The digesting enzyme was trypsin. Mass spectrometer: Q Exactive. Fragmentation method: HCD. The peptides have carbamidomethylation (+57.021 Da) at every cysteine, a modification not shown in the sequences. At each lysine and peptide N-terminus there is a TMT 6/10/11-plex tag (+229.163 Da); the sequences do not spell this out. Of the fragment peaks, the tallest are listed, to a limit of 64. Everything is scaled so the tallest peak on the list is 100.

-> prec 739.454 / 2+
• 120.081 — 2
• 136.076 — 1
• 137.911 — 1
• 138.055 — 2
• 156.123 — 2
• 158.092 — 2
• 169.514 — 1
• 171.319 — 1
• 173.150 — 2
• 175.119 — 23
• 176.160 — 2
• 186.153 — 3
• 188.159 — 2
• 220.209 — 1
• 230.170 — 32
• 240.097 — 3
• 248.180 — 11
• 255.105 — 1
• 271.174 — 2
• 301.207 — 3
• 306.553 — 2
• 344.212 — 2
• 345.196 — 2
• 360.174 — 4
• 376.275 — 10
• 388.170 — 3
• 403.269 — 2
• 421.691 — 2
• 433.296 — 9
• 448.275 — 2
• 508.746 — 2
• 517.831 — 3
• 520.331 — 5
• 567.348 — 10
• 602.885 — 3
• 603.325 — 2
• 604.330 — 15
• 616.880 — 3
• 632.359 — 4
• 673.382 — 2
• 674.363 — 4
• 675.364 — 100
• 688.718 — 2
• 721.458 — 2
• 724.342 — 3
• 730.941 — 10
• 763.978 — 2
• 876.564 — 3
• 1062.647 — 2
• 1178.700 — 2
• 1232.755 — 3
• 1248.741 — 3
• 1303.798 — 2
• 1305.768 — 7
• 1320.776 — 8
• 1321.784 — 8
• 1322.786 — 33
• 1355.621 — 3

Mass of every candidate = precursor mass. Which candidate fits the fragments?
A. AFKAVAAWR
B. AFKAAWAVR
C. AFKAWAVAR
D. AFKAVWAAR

C. Matching the b and y ions to the spectrum gives 6 for A, 7 for B, 10 for C and 8 for D.

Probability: 0.99
Ions assigned: imm F = 120.08; y1-NH3 = 158.09; y1 = 175.12; cleaved tag = 230.17; b1 = 301.21; b2 = 448.28; b6(2+) = 567.35; b7(2+) = 616.88; y6 = 673.38; precursor-NH3(2+) = 730.94; b4 = 876.56; b5 = 1062.65; b7 = 1232.76; b8 = 1303.80